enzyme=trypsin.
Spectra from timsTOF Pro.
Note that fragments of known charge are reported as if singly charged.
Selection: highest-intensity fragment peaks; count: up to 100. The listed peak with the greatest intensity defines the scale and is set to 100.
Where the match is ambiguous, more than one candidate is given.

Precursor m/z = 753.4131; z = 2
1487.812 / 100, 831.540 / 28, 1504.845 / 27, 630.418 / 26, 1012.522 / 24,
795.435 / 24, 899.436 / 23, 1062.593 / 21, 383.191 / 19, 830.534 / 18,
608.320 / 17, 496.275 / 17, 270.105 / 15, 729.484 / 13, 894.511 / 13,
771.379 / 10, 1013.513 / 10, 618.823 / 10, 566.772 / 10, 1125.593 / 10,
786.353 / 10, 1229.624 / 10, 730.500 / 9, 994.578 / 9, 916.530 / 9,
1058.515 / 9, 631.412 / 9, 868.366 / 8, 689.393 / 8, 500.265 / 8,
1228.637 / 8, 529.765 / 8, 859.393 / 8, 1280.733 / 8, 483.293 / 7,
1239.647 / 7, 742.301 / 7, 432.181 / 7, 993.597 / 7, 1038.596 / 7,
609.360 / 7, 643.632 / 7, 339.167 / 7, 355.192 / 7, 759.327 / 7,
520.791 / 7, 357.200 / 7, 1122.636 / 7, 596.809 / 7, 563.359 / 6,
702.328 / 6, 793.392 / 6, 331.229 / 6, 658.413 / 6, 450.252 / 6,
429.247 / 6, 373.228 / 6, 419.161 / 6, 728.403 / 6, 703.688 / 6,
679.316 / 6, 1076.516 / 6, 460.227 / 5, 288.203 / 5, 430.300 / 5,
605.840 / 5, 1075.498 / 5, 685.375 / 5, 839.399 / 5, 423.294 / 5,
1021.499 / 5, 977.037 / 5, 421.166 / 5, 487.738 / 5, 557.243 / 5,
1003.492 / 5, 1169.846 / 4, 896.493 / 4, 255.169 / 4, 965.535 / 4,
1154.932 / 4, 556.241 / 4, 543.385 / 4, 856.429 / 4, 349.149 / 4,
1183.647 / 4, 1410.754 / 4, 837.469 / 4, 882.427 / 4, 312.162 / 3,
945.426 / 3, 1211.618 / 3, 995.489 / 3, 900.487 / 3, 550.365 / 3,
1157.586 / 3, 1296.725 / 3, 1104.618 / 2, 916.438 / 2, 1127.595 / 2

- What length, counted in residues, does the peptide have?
  14 residues long.

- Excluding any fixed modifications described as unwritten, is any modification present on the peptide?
  No, nothing to report.

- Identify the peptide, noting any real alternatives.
  1. QPASEYTVSLVAIK: near certain, 99%

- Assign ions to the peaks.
  331.229: y3+, 430.300: y4+, 543.385: y5+, 630.418: y6+, 729.484: y7+, 830.534: y8+, 993.597: y9+, 1122.636: y10+, 689.393: y13++, 1076.516: b10+, 1104.618: y10-H2O+, 759.327: b7-H2O+, 859.393: b8-NH3+, 945.426: b9-H2O+, 1058.515: b10-H2O+, 1157.586: b11-H2O+, 1228.637: b12-H2O+

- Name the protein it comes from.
  Fibronectin (FN1, P02751), residues 1057 to 1070.